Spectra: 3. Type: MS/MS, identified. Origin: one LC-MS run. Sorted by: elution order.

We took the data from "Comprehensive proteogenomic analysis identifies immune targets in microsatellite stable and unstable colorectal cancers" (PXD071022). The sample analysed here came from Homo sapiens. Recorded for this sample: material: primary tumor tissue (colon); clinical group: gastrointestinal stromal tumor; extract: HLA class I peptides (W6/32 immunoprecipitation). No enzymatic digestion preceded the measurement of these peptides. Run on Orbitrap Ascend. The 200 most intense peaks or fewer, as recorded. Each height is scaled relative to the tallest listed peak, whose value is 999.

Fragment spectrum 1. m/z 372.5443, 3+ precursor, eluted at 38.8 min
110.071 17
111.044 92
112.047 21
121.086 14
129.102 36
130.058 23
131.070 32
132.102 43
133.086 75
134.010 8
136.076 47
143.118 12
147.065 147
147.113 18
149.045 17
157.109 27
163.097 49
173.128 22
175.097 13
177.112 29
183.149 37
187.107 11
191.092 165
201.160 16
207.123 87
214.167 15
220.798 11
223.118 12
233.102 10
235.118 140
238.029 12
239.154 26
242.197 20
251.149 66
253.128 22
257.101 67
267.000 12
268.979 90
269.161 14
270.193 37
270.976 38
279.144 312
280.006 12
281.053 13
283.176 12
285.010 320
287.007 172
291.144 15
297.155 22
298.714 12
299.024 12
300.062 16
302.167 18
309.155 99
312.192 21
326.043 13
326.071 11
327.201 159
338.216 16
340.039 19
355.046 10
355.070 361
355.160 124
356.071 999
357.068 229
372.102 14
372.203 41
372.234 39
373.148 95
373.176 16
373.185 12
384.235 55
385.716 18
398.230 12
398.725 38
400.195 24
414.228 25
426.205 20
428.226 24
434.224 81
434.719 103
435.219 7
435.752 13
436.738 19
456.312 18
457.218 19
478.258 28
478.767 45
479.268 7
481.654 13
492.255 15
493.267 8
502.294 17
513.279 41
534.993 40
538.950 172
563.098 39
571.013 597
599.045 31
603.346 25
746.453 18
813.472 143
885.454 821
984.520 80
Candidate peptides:
* RINETRDVL, probability 0.99
Molecular formula: C46H82N16O16
Share of listed intensity explained: 18%
Neutral mass: 1114.611 Da
Peak assignments: y1 132.10, a2 242.20, b2 270.19, b3 384.24, b6²⁺ 385.72, b7-H2O²⁺ 434.22, b7-NH3²⁺ 434.72, b7-NH3²⁺ iso1 435.22, y4 502.29, b4 513.28, y5 603.35, b7 885.45, b8 984.52

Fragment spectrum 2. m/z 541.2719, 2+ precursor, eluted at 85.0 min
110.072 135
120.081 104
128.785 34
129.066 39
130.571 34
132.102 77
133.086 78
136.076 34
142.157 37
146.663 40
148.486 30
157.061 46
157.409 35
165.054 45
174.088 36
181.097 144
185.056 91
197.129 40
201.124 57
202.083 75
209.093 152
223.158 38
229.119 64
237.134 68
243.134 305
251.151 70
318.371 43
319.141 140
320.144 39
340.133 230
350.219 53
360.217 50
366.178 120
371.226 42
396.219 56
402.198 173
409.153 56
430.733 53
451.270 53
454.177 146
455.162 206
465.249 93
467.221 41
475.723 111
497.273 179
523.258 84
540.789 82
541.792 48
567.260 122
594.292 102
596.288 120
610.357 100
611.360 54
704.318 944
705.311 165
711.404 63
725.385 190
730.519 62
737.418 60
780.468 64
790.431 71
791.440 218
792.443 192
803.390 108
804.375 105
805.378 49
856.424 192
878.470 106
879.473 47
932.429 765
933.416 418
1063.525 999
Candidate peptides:
* QPMDIHVEL, probability 0.99
Molecular formula: C47H76N12O15S
Share of listed intensity explained: 59%
Neutral mass: 1080.529 Da
Peak assignments: imm. H 110.07, y1 132.10, internal DI-CO 201.12, b2-NH3 209.09, internal DI 229.12, internal HV 237.13, y2-H2O 243.13, internal IH 251.15, b3-NH3 340.13, internal IHV 350.22, y3 360.22, internal DIH 366.18, b7-H2O²⁺ 402.20, b4-H2O 454.18, b4-NH3 455.16, internal DIHV 465.25, b8²⁺ 475.72, y4 497.27, b5-H2O 567.26, y5 610.36, y5 iso1 611.36, b6-H2O 704.32, b6-NH3 705.31, y6 725.39, b7-H2O 803.39, b7-NH3 804.38, b7-NH3 iso1 805.38, y7 856.42, b8-H2O 932.43, b8-NH3 933.42

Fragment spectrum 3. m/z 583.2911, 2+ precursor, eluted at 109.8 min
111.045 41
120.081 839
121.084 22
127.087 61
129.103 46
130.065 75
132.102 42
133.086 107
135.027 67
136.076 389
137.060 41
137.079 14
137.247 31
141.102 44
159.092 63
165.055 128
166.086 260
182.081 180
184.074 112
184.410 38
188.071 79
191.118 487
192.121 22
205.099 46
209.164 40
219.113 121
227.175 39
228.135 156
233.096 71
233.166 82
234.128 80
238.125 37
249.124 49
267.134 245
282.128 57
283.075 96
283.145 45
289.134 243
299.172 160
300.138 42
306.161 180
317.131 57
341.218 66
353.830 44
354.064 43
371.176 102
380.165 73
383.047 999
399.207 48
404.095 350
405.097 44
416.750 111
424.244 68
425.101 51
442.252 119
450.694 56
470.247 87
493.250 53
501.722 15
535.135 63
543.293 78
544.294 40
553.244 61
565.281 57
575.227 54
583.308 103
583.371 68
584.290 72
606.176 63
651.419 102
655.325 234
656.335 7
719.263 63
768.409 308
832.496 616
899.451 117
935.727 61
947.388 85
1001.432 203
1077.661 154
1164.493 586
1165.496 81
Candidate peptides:
* APMAVGQIMTF, probability 0.99
Molecular formula: C52H84N12O14S2
Share of listed intensity explained: 29%
Neutral mass: 1164.568 Da
Peak assignments: imm. F 120.08, imm. F iso1 121.08, a2 141.10, y1 166.09, internal AVG 228.14, y2-H2O 249.12, y2 267.13, b3-H2O 282.13, internal GQI 299.17, b3 300.14, b4 371.18, y3-H2O 380.17, internal PMAV 399.21, a5 442.25, b5 470.25, y4-H2O 493.25, internal PMAVGQ 584.29, b7 655.33, b8 768.41, b9 899.45